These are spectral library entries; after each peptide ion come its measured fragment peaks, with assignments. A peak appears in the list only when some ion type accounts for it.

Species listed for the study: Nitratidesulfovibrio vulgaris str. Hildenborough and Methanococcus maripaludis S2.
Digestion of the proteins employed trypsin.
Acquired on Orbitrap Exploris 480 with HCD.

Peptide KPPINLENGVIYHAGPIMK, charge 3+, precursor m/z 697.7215
picco 102.05: 115 [imm(E)],
picco 104.05: 134 [imm(M)],
picco 110.07: 462 [imm(H)],
picco 129.10: 999 [y1-H2O+],
picco 130.09: 161 [y1-NH3+],
picco 136.08: 406 [imm(Y)],
picco 147.11: 323 [y1+],
picco 208.15: 87 [b2-H2O+],
picco 226.16: 150 [b2+],
picco 261.13: 76 [y2-NH3+],
picco 278.15: 235 [y2+],
picco 377.21: 215 [y7++],
picco 458.74: 200 [y8++],
picco 482.27: 92 [b9++],
picco 488.29: 78 [y4+],
picco 545.32: 269 [y5+],
picco 616.35: 446 [y6+],
picco 655.02: 727 [y18+++],
picco 753.41: 383 [y7+],
picco 792.46: 81 [b7+],
picco 802.44: 212 [b15++],
picco 828.44: 115 [y15++],
picco 907.50: 253 [b17++],
picco 916.47: 541 [y8+],
picco 933.50: 434 [y17++],
picco 963.53: 311 [b9+],
picco 982.03: 223 [y18++],
picco 1029.56: 336 [y9+],
picco 1062.60: 309 [b10+],
picco 1175.68: 168 [b11+],
picco 1185.65: 97 [y11+],
picco 1299.70: 84 [y12+],
picco 1338.75: 127 [b12+]
Posterior probability: 0.99

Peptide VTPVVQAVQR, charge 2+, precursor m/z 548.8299
picco 158.09: 18 [y1-NH3+],
picco 173.13: 239 [a2+],
picco 175.12: 192 [y1+],
picco 176.12: 21 [y1+ M+1],
picco 201.12: 183 [b2+],
picco 280.17: 33 [b3-H2O+],
picco 286.15: 19 [y2-NH3+],
picco 296.20: 96 [int(PVV)],
picco 298.18: 26 [b3+],
picco 350.71: 27 [y6++],
picco 397.24: 25 [b4+],
picco 402.25: 74 [y3+],
picco 424.26: 51 [int(PVVQ)],
picco 440.26: 36 [y8-NH3++],
picco 448.77: 915 [y8++],
picco 473.28: 208 [y4+],
picco 499.30: 74 [y9++],
picco 601.34: 461 [y5+],
picco 683.38: 27 [y6-NH3+],
picco 700.41: 999 [y6+],
picco 799.48: 258 [y7+],
picco 896.54: 746 [y8+]
Posterior probability: 0.99

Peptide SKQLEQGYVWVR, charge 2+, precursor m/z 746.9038
picco 101.07: 61 [imm(Q)],
picco 136.08: 26 [imm(Y)],
picco 175.12: 229 [y1+],
picco 198.12: 108 [b2-H2O+],
picco 199.11: 42 [b2-NH3+],
picco 214.16: 61 [int(QL-CO)],
picco 216.14: 573 [b2+],
picco 242.15: 96 [int(QL)],
picco 257.16: 36 [y2-NH3+],
picco 274.19: 97 [y2+],
picco 326.18: 151 [b3-H2O+],
picco 327.17: 51 [b3-NH3+],
picco 344.19: 442 [b3+],
picco 371.19: 70 [int(QLE)],
picco 429.29: 28 [a4+],
picco 439.27: 36 [b4-H2O+],
picco 443.24: 44 [y3-NH3+],
picco 457.28: 232 [b4+],
picco 460.27: 287 [y3+],
picco 559.33: 163 [y4+],
picco 568.31: 36 [b5-H2O+],
picco 586.32: 138 [b5+],
picco 630.33: 283 [y10-H2O++],
picco 694.87: 36 [y11-NH3++],
picco 703.39: 150 [y11++],
picco 714.39: 78 [b6+],
picco 722.40: 126 [y5+],
picco 737.90: 107 [precursor-H2O++],
picco 738.39: 266 [precursor-NH3++],
picco 779.42: 649 [y6+],
picco 890.46: 84 [y7-NH3+],
picco 907.48: 730 [y7+],
picco 1019.51: 44 [y8-NH3+],
picco 1036.53: 922 [y8+],
picco 1132.59: 43 [y9-NH3+],
picco 1149.61: 999 [y9+],
picco 1259.66: 88 [y10-H2O+],
picco 1260.65: 209 [y10-NH3+],
picco 1277.67: 701 [y10+],
picco 1318.68: 32 [b11+]
Posterior probability: 0.99

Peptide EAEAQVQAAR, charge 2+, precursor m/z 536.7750
picco 101.07: 83 [imm(Q)],
picco 102.06: 246 [a1+],
picco 158.09: 97 [y1-NH3+],
picco 173.09: 297 [a2+],
picco 175.12: 733 [y1+],
picco 183.08: 346 [b2-H2O+],
picco 201.09: 388 [b2+],
picco 246.16: 127 [y2+],
picco 311.14: 139 [int(EAQ-H2O)],
picco 312.12: 396 [b3-H2O+],
picco 317.19: 367 [y3+],
picco 329.15: 59 [int(EAQ)],
picco 330.13: 189 [b3+],
picco 383.16: 257 [b4-H2O+],
picco 428.23: 87 [y4-NH3+],
picco 445.25: 836 [y4+],
picco 511.22: 105 [b5-H2O+],
picco 527.30: 72 [y5-NH3+],
picco 527.77: 92 [precursor-H2O++],
picco 544.32: 999 [y5+],
picco 610.29: 67 [b6-H2O+],
picco 655.36: 201 [y6-NH3+],
picco 672.38: 786 [y6+],
picco 743.42: 842 [y7+],
picco 872.46: 487 [y8+]
Posterior probability: 0.99